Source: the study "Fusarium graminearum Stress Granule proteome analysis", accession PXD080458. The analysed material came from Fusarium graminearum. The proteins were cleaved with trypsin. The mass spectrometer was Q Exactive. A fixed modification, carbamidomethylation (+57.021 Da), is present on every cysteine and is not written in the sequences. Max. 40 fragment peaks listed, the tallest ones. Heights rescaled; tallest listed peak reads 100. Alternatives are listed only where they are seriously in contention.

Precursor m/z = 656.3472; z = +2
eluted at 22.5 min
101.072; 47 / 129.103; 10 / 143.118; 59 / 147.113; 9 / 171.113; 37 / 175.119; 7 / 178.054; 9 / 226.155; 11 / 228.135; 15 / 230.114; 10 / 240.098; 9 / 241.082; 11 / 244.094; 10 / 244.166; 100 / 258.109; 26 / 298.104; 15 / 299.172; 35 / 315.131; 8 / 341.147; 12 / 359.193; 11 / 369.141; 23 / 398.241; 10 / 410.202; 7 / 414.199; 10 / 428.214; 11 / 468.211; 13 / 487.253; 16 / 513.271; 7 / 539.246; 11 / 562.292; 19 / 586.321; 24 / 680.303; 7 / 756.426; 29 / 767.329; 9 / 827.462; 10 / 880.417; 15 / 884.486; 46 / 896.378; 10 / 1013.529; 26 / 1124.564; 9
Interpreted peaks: y1 147.113, y2 244.166, y3 359.193, y4 487.253, y5 586.321, y7 756.426, y8 827.462, y9 884.486, y10 1013.529, b2 171.113, b3 299.172, b4 428.214, y1-H2O 129.103, y2-H2O 226.155, y11-NH3 1124.564, y11-H2O++ 562.292, b4-H2O 410.202, b5-NH3 468.211, b6-NH3 539.246, a2 143.118, int VQ 228.135, int QE-CO 230.114, int QE-H2O 240.098, int QD 244.094, int QE 258.109, int QEG 315.131, int QDP 341.147, int VAVQ 398.241, int VQEG 414.199, imm Q 101.072
Call: AVQEGAVAVQDPK, probability 99%
Modified residues: none
Elemental formula: C56H94N16O20
Precursor error: -2.4 ppm
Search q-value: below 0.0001
Source protein: 4-hydroxyphenylpyruvate dioxygenase (FUG_LOCUS355963, A0A2H3FGZ3)
Position in protein: 151-163
Species: Gibberella zeae
Measured neutral mass: 1310.680 Da
Residues the ladder does not order: A1-V2, V7-A8